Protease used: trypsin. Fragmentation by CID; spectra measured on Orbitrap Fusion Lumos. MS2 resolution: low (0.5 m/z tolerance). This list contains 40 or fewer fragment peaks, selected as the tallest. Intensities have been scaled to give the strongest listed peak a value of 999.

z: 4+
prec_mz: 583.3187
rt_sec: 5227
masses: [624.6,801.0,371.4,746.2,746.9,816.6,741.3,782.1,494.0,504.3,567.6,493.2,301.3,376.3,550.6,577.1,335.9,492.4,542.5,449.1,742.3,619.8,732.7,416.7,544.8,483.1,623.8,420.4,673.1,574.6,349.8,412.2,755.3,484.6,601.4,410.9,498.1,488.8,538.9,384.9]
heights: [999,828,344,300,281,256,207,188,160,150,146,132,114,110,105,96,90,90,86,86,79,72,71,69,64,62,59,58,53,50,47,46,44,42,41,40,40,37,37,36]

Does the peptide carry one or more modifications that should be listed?
Yes, it is modified: a TMT 6/10/11-plex tag on the N-terminus, a TMT 6/10/11-plex tag on K1, phosphorylation on S11 and a TMT 6/10/11-plex tag on K14.

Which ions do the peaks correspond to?
301.3 → y3(2+)
335.9 → y4-98(2+)
371.4 → y5-98(2+)
376.3 → y1
384.9 → y4(2+)
420.4 → y5(2+)
494.0 → b5(2+) or y6(2+)
504.3 → y2
542.5 → y7(2+)
550.6 → y8-98(2+)
567.6 → b6(2+)
601.4 → y3
624.6 → b7(2+)
741.3 → y5-98
742.3 → y5-98 iso1
746.2 → b9(2+)
782.1 → b10(2+)
816.6 → b11-98(2+)

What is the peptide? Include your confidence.
[TMT6plex]-K[TMT6plex]VEGNFNPFAS[Phospho]PQK[TMT6plex] - confident